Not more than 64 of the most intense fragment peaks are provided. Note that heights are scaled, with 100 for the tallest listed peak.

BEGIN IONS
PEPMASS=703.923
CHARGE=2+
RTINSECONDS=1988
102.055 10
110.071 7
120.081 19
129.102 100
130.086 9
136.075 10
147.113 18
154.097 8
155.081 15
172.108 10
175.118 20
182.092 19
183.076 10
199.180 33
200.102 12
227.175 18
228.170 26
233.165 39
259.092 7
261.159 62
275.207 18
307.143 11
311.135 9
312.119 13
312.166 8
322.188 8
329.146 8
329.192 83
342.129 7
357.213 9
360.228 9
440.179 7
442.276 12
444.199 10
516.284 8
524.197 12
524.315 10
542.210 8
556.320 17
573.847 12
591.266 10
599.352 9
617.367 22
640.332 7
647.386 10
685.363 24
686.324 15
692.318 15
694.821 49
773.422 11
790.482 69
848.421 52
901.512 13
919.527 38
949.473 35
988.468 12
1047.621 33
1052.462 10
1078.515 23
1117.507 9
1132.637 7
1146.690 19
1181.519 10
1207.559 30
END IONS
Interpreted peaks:
147.113,y1
275.207,y2
790.482,y7
919.527,y8
1047.621,y9
524.315,y9++
1146.690,y10
573.847,y10++
647.386,y11++
261.159,b2
360.228,b3
617.367,b5
1132.637,b10
129.102,y1-H2O
130.086,y1-NH3
901.512,y8-H2O
599.352,b5-H2O
233.165,a2
357.213,int(VKE)
516.284,int(PATFV)
102.055,Imm-E
120.081,Imm-F
Interpretation: LFVKEPATFVKK
Conf.: almost certain, 99%
Calculated mass: 1405.8333 Da; Matched intensity: 43%; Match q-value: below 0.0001; Protein match: Titin (Ttn, A2ASS6); Species: Mus musculus; Residues whose order the peaks leave open: P6-V10

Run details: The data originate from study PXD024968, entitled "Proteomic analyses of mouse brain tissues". This sample is of Mus musculus origin. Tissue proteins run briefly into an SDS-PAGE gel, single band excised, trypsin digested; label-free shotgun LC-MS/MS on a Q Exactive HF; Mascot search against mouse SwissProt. Digestion protease: trypsin. Peptides were fragmented with HCD and the spectra were recorded on Q Exactive HF.